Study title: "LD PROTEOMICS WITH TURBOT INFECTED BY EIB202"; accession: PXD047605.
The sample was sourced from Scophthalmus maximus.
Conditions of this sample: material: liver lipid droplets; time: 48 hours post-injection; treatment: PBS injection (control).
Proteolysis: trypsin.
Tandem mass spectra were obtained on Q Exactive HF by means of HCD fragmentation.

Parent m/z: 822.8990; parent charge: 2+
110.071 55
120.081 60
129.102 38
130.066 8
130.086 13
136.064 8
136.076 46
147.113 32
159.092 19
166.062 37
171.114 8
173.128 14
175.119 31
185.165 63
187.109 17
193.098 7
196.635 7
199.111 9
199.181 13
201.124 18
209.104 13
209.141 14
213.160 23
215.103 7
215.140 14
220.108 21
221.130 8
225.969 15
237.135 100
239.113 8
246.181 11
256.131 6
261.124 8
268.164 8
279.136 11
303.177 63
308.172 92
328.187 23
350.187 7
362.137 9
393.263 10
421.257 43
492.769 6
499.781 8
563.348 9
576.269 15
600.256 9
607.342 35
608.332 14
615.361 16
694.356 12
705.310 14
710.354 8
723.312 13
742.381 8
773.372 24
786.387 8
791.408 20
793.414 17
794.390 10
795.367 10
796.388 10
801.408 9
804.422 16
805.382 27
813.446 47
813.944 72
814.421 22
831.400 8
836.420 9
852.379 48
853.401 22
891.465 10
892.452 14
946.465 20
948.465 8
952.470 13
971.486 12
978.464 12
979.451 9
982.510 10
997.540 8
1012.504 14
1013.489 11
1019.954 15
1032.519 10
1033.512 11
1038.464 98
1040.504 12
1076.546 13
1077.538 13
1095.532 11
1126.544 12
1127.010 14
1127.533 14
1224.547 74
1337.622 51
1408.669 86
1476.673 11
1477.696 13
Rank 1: VHALWWFESADQR
Confidence in the match: high, 99%
Bond coverage: 10 of 12
Protein match: Nipsnap homolog 3A (C. elegans) (nipsnap3a, A0A8D3E1L8)
Position in protein: 211-223
Protein's organism: Scophthalmus maximus
Observed mass: 1643.783 Da
Residues the ladder does not order: S9-D11
Fragment ions: 175.12 is y1+ +R, 303.18 is y2+ +Q, 576.27 is y5+ +SAD, 705.31 is y6+ +E, 852.38 is y7+ +F, 1038.46 is y8+ +W, 1224.55 is y9+ +W, 1337.62 is y10+ +L, 1408.67 is y11+ +A, 773.37 is y12++ +H, 237.14 is b2+ +VH, 308.17 is b3+ +A, 421.26 is b4+ +L, 607.34 is b5+ +W, 793.41 is b6+ +W, 209.14 is a2+, 393.26 is a4+, 209.10 is internal-HA, 110.07 is imm H, 120.08 is imm F, 159.09 is imm W